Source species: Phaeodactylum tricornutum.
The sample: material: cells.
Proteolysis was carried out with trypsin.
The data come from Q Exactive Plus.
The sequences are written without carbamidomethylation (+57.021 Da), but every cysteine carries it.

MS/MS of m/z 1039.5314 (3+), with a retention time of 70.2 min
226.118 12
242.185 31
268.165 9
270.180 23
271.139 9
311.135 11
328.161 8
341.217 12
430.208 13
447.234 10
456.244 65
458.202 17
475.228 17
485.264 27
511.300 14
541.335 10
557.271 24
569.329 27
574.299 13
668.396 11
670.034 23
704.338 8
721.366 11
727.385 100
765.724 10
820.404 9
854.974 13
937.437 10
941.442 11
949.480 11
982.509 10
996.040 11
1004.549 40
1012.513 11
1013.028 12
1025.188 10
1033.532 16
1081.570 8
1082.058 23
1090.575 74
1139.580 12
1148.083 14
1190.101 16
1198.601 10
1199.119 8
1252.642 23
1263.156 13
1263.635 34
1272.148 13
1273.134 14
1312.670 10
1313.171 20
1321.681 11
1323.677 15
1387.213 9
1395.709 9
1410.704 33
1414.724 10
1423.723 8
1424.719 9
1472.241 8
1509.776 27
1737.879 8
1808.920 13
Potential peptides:
  GNVGFVFTN(deam)GDLGEIREVLESNTRPAPAR: good, 90%
Modified residues: deamidation on N9; Molecular formula: C135H214N40O45; Precursor error: +1.2 ppm; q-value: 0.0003; Organism: Phaeodactylum tricornutum
Assignments: 511.300: y5; 485.264: y9++; 854.974: y15++; 1004.549: y18++; 1090.575: y20++; 1148.083: y21++; 1198.601: y22++; 1272.148: y23++; 1321.681: y24++; 1423.723: y26++; 949.480: y26+++; 982.509: y27+++; 271.139: b3; 328.161: b4; 475.228: b5; 574.299: b6; 721.366: b7; 937.437: b9; 996.040: y18-NH3++; 1081.570: y20-H2O++; 1082.058: y20-NH3++; 1139.580: y21-NH3++; 1190.101: y22-NH3++; 1263.635: y23-NH3++; 1312.670: y24-H2O++; 1313.171: y24-NH3++; 1414.724: y26-H2O++; 311.135: b4-NH3; 458.202: b5-NH3; 557.271: b6-NH3; 704.338: b7-NH3; 447.234: a5; 1033.532: parent-H2O+++